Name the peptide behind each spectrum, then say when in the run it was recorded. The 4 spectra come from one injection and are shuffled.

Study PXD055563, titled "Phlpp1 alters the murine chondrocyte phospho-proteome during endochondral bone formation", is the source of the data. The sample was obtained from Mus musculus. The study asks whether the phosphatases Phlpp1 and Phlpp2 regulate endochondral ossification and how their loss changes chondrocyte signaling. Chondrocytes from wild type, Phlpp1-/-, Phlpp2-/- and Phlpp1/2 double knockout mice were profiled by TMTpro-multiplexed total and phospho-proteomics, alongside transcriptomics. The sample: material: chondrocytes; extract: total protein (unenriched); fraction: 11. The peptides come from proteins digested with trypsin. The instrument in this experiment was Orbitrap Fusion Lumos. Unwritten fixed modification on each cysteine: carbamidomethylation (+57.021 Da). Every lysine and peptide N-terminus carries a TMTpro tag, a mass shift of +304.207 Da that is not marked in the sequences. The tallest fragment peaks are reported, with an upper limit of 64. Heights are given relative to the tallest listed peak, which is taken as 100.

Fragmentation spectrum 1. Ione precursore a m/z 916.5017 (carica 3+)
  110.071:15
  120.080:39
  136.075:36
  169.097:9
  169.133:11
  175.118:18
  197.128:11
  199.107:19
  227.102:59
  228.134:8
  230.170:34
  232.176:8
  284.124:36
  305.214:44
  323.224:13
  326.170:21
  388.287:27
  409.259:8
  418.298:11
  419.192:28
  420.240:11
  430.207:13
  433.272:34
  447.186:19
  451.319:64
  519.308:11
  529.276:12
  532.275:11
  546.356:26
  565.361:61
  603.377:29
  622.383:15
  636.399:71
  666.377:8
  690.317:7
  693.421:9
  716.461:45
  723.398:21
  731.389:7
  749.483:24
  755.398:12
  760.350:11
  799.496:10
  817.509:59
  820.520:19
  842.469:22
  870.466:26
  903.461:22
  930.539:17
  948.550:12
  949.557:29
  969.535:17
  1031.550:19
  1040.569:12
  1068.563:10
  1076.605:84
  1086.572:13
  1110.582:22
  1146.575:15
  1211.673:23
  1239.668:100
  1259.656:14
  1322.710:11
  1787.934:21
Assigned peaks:
y1 +K	451.319
y2 +N	565.361
y3 +A	636.399
y4 +L	749.483
y5 +A	820.520
y6 +E	949.557
b1 +Q	433.272
b2 +L	546.356
b3 +G	603.377
b4 +L	716.461
b5 +T	817.509
b6 +M	948.550
b7 +Q	1076.605
b8 +Y	1239.668
b5-H2O	799.496
b6-H2O	930.539
a8	1211.673
internal PE-CO	199.107
internal PE	227.102
internal PEG	284.124
internal YPEG	447.186
imm(Y)	136.075
whole tag	305.214
Peptide: QLGLTMQYPEGYLEALANK - 0.99
Elution time: 118.3 minutes

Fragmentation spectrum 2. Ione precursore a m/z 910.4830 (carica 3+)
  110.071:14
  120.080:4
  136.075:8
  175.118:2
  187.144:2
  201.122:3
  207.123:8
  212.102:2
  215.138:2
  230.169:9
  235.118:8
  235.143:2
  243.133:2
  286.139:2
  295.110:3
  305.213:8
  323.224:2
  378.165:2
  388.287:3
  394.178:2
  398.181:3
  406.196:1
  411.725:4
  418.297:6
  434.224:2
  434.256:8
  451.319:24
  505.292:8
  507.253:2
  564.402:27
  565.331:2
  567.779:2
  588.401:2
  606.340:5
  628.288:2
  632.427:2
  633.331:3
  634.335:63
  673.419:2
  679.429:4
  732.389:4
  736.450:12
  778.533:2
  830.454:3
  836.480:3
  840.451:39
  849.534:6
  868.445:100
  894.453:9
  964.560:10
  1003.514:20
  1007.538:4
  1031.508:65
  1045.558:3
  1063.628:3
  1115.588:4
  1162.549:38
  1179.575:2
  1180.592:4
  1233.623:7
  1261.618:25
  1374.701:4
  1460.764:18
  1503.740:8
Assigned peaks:
y1 +K	451.319
y2 +L	564.402
y3 +D	679.429
y4 +G	736.450
y5 +L	849.534
y6 +D	964.560
y7 +V	1063.628
b1 +E	434.256
b2 +A	505.292
b3 +E	634.335
b5 +PH	868.445
b6 +Y	1031.508
b7 +M	1162.549
b8 +V	1261.618
b9 +L	1374.701
b10 +E	1503.740
b6-H2O++	507.253
a3	606.340
a5	840.451
a6	1003.514
a8	1233.623
internal PH-CO	207.123
internal LE-CO	215.138
internal PH	235.118
internal LE	243.133
internal DLG	286.139
internal YM	295.110
internal YVD	378.165
internal YMV	394.178
internal PHY	398.181
internal LEY	406.196
internal PHYMV	628.288
imm(H)	110.071
imm(Y)	136.075
whole tag	305.213
Peptide: EAEPHYMVLEYVDLGDLK - 0.99
Elution time: 110.0 minutes

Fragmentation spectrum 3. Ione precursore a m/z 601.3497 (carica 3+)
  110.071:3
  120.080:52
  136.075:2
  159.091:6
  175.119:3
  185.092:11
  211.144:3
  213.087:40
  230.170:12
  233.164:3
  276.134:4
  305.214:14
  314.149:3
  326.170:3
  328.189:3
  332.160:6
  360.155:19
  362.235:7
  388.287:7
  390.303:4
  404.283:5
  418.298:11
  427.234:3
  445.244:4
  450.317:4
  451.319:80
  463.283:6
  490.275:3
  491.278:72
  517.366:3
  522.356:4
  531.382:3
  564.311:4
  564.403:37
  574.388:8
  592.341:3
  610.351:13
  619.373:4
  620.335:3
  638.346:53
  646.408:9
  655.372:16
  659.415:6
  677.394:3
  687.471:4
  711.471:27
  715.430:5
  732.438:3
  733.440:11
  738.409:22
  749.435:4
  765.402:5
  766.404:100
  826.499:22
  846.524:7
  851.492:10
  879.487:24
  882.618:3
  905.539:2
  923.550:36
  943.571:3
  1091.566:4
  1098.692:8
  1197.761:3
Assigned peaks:
y1 +K	451.319
y2 +L	564.403
y3 +F	711.471
y4 +D	826.499
y5 +P	923.550
b1 +G	362.235
b2 +E	491.278
b3 +F	638.346
b4 +Q	766.404
b5 +L	879.487
b7 +PD	1091.566
y5-H2O	905.539
b3-H2O	620.335
a2	463.283
a3	610.351
a4	738.409
a5	851.492
internal PD-CO	185.092
internal LP	211.144
internal PD	213.087
internal FQ	276.134
internal LPD	326.170
internal PDF	360.155
imm(F)	120.080
whole tag	305.214
Peptide: GEFQLPDFLK - 0.99
Elution time: 114.8 minutes

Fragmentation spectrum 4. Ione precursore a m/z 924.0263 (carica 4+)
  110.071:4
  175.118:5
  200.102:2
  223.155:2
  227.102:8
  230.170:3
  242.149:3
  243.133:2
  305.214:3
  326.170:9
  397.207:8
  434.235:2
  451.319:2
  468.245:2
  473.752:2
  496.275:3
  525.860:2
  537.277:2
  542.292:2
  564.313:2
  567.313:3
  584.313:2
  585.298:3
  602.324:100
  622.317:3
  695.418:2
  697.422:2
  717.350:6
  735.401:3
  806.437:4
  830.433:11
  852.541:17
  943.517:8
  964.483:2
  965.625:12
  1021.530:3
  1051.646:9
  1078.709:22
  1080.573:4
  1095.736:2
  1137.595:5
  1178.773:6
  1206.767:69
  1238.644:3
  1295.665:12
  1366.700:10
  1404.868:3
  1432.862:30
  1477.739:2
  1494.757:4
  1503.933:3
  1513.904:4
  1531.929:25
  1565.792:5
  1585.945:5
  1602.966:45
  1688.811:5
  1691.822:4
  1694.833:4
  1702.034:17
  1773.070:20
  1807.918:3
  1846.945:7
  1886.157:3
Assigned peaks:
y1 +R	175.118
y4 +TSA	434.235
y6 +PA	602.324
y7 +D	717.350
y8 +I	830.433
y9 +I	943.517
y10 +H	1080.573
y11 +G	1137.595
y12 +T	1238.644
y13 +G	1295.665
y14 +A	1366.700
y15 +Q	1494.757
y16 +A	1565.792
y17 +E	1694.833
y18 +L	1807.918
b2 +KD	852.541
b3 +L	965.625
b4 +L	1078.709
b5 +Q	1206.767
b7 +PE	1432.862
b8 +V	1531.929
b9 +A	1602.966
b10 +V	1702.034
b11 +A	1773.070
b12 +L	1886.157
y6-H2O	584.313
y6-NH3	585.298
y15-NH3	1477.739
b9-NH3	1585.945
a5	1178.773
a7	1404.868
a8	1503.933
internal AQ	200.102
internal PE	227.102
internal LQ	242.149
internal LE	243.133
internal PEV	326.170
internal PEVA	397.207
internal LQPE	468.245
internal PEVAV	496.275
internal PEVAVA	567.313
imm(H)	110.071
whole tag	305.214
Peptide: KDLLQPEVAVALLEAQAGTGHIIDPATSAR - 0.99
Elution time: 118.5 minutes